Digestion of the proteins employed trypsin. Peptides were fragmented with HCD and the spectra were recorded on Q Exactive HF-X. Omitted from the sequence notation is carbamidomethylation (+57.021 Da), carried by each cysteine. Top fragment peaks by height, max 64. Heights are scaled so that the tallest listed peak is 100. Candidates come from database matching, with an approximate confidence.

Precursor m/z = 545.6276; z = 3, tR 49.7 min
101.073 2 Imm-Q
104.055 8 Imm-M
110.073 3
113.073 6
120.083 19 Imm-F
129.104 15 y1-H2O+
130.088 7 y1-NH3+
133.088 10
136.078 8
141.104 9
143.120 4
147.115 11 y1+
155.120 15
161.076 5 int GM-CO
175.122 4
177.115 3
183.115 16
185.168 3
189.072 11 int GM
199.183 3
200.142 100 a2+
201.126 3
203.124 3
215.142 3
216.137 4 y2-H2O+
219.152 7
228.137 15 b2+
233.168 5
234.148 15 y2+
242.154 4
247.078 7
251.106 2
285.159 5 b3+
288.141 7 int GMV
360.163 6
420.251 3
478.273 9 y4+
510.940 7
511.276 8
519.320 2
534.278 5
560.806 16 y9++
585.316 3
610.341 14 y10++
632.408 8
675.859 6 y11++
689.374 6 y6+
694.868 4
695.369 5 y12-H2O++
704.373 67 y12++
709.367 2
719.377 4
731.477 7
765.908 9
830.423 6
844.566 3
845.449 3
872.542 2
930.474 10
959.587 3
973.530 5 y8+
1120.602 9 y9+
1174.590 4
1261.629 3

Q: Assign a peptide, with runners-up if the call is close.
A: NIGMVFQRPNPFSK, 0.99

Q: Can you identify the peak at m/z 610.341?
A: Ion: y10++. m/z: 610.341. Corresponds to the last 10 residues (VFQRPNPFSK), charge 2+.

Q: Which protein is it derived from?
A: Phosphate ABC transporter ATP-binding protein PstB (pstB, A0AAW8RA74, Carnobacterium divergens), residues 90 to 103; number of other genes with the same peptide: 1.

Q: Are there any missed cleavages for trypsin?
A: No site was missed.